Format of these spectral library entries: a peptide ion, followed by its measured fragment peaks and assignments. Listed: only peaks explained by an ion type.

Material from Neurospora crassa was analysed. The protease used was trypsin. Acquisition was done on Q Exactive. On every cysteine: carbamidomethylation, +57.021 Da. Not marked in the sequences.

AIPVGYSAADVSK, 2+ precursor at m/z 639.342
129.103	851	y1-H2O
130.087	160	y1-NH3
136.076	280	immonium Y
147.113	329	y1
157.134	822	a2
185.129	266	b2
216.135	95	y2-H2O
234.145	370	y2
254.150	324	internal PVG
282.182	75	b3
333.213	268	y3
345.139	148	internal SAAD
448.241	232	y4
519.282	158	y5
547.284	72	y11^2
590.316	198	y6
677.348	384	y7
840.407	133	y8
897.433	999	y9
996.501	255	y10
1093.546	86	y11
Conf.: 99%

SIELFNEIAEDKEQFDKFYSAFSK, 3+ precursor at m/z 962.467
102.056	40	immonium E
120.081	242	immonium F
129.103	130	y1-H2O
130.087	36	y1-NH3
136.076	46	immonium Y
147.113	62	y1
173.129	999	a2
201.124	509	b2
215.139	128	internal IE-CO
216.099	28	internal NE-CO
216.134	34	y2-H2O
225.123	25	internal IE-H2O
226.083	30	internal NE-H2O
233.166	43	internal LF-CO
234.145	112	y2
243.134	115	internal IE
244.093	110	internal NE
244.129	37	internal DK
261.160	23	internal LF
262.119	95	internal FN
312.156	49	b3-H2O
330.166	390	b3
357.178	61	internal NEI
381.214	91	y3
391.161	90	internal FNE
425.242	22	b4-H2O
443.253	77	b4
452.250	62	y4
504.246	56	internal ELFN
539.284	107	y5
702.347	91	y6
812.907	26	y13^2
849.415	77	y7
870.418	19	y14^2
870.917	25	y14^2 13C
970.456	67	y16^2
977.512	59	y8
1027.007	34	y17^2
1092.533	50	y9
1148.542	30	y19^2
1222.574	44	y10-NH3
1239.604	38	y10
1367.673	27	y11
1496.710	20	y12
1497.714	23	y12 13C
Conf.: 99%